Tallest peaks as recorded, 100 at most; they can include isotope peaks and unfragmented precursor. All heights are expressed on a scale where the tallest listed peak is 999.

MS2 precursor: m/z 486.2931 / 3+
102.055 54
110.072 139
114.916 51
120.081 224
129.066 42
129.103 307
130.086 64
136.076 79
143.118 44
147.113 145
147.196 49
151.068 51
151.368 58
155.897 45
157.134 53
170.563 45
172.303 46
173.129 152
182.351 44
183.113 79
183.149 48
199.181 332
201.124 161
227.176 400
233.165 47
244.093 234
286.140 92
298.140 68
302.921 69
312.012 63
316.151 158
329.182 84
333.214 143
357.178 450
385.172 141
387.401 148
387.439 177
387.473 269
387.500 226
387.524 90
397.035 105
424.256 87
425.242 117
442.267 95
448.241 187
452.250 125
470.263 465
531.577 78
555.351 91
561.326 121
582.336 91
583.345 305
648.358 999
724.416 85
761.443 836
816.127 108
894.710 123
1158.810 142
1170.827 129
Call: ILAGDIIISLDSVK (very strong)
Elemental formula: C66H117N15O21 | Share of listed intensity explained: 64% | Bonds covered: 9 of 13 | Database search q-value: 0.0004 | Precursor neutral mass: 1455.857 Da
Explained peaks: 129.066 int(AG), 129.103 y1-18, 130.086 y1-17, 147.113 y1, 173.129 int(IS-28), 183.113 int(IS-18), 199.181 a2, 201.124 int(IS), 227.176 b2, 244.093 int(AGD), 286.140 int(GDI), 298.140 int(SLD-18), 316.151 int(SLD), 333.214 y3, 357.178 int(LAGD), 442.267 a5, 448.241 y4, 452.250 b5-18, 470.263 b5, 555.351 a6, 561.326 y5, 583.345 b6, 648.358 y6, 761.443 y7

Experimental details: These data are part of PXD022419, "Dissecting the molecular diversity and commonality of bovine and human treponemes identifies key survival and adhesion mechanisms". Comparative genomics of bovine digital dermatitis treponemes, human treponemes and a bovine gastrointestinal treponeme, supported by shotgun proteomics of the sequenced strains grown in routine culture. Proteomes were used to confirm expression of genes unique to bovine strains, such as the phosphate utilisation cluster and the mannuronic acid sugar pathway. Sample conditions: organism: Treponema phagedenis; material: cell pellet. Proteolysis: trypsin. The peptides were measured on Q Exactive.